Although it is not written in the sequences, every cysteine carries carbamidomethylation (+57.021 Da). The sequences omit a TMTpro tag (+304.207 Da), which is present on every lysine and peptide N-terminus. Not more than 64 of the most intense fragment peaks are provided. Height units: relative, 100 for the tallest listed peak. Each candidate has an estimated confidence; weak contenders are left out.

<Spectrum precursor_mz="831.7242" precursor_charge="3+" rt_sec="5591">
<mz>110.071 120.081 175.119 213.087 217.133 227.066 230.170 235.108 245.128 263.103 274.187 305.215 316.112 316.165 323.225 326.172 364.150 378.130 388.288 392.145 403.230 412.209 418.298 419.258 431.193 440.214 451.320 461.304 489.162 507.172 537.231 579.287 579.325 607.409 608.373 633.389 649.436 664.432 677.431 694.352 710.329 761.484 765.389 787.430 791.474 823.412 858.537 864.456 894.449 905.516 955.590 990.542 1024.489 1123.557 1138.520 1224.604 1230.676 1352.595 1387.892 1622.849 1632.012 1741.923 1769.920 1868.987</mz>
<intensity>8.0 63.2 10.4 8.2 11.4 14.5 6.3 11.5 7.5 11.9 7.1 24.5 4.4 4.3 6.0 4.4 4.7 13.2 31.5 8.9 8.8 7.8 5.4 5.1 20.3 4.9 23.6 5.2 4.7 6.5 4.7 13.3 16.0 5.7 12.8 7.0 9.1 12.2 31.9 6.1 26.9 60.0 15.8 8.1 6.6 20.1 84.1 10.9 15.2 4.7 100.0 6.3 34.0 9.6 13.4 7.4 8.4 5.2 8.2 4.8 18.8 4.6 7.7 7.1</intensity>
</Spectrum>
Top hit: NCMLAEDMTVCVADFGLSR
Confidence in the match: very strong
Competing matches: none in contention
Chemical formula: C97[13C]7H170N26[15N]2O34S4
Error: +0.6 ppm
Matched intensity: 31%
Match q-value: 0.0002
Protein match: Tyrosine-protein kinase receptor TYRO3 (Tyro3, P55146)
Position in protein: 650-668
Order taken from the database: E6-D7, F15-S18
Fragment matches:
120.081,F immonium
1024.489,y(9)+
710.329,b(3)+
305.215,tag ion
823.412,b(4)+
579.325,y(5)+
765.389,y(7)+
894.449,b(5)+
1138.520,b(7)+
579.287,b(2)+
864.456,y(8)+
175.119,y(1)+
1123.557,y(10)+
1224.604,y(11)+
694.352,y(6)+
1352.595,b(9)-H2O+
419.258,b(1)+
316.112,int AED

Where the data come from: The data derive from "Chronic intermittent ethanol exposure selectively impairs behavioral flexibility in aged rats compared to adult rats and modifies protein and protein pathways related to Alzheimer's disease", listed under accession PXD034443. The specimen is from Rattus norvegicus. Recorded for this sample: material: hippocampus; time: aged (70 weeks old at start); tmt mix: ethanol gavage and water gavage rats; fraction: 23. Peptides were generated by digestion with trypsin. The measurements were made on Q Exactive HF.